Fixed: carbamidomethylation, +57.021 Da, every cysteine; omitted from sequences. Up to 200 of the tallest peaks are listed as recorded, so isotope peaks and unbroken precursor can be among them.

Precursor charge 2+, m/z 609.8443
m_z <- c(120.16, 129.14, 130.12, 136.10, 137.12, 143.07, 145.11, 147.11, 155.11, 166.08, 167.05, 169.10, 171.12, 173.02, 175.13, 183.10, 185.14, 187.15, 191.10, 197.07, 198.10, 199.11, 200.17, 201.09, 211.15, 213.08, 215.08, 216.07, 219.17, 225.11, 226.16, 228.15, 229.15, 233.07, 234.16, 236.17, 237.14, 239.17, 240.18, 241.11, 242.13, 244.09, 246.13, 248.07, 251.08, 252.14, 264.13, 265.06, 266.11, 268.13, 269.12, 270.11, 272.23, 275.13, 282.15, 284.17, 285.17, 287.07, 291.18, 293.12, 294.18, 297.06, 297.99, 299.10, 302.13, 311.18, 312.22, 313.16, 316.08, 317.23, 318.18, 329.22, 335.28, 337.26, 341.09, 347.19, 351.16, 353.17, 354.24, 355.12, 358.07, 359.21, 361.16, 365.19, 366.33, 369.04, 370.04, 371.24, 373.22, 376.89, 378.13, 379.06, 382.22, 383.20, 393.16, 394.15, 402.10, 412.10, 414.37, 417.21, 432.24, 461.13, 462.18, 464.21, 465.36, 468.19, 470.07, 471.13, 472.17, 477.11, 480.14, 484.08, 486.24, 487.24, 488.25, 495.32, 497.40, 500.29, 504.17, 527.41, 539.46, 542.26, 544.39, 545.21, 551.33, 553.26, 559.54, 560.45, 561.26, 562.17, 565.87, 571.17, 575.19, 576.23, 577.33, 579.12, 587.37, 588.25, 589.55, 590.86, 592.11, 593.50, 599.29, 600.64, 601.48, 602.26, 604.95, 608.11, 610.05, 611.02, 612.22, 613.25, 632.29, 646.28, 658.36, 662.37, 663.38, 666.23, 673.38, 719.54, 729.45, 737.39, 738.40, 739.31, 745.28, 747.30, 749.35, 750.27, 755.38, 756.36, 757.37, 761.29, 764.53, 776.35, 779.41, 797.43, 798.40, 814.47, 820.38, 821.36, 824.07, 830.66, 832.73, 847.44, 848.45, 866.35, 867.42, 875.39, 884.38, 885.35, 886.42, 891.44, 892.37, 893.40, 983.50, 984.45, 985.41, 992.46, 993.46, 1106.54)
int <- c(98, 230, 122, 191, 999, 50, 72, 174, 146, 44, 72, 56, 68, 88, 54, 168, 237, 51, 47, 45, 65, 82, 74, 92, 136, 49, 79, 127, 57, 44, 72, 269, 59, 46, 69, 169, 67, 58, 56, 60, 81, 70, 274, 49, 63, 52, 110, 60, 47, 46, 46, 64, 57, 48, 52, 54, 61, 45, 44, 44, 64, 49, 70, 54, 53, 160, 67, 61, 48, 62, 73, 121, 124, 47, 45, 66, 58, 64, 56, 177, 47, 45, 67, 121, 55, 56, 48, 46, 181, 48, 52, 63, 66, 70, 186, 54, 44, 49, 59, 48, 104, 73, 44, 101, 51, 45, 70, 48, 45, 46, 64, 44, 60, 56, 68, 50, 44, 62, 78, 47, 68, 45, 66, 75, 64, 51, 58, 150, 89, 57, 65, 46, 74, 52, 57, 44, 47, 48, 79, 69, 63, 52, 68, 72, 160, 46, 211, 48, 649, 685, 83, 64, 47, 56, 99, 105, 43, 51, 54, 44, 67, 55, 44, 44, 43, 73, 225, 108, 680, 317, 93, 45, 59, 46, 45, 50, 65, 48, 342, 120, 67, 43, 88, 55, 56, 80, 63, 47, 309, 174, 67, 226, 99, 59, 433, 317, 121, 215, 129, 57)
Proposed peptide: VK[+8.0142]VEPAVDTSR[+10.0083]
Assignment confidence: 99%
Could also be: n/a
PTMs: a heavy SILAC label on K2 and a heavy SILAC label on R11
Elemental formula: C39[13C]12H89N9[15N]6O18
Calculated mass: 1217.6735 Da
Protein: Filamin-B (FLNB, O75369)
Fragment assignments: [(185.14, "y1+"), (219.17, "b2-NH3+"), (236.17, "b2+"), (272.23, "y2+"), (317.23, "b3-H2O+"), (318.18, "b3-NH3+"), (335.28, "b3+"), (373.22, "y3+"), (464.21, "b4+"), (488.25, "y4+"), (560.45, "y10++"), (632.29, "b6+"), (658.36, "y6+"), (737.39, "y7-H2O+"), (755.38, "y7+"), (756.36, "y7+ isotope"), (884.38, "y8+"), (885.35, "y8+ isotope"), (983.50, "y9+"), (984.45, "y9+ isotope")]

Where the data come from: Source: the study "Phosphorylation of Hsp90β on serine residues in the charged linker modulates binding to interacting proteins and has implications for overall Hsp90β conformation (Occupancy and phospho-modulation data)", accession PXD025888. This one is from Homo sapiens. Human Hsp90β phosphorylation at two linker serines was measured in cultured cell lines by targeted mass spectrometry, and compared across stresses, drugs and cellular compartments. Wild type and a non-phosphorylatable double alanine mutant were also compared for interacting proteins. Run on Orbitrap Fusion. Low-resolution MS/MS; allow 0.5 m/z on fragment masses.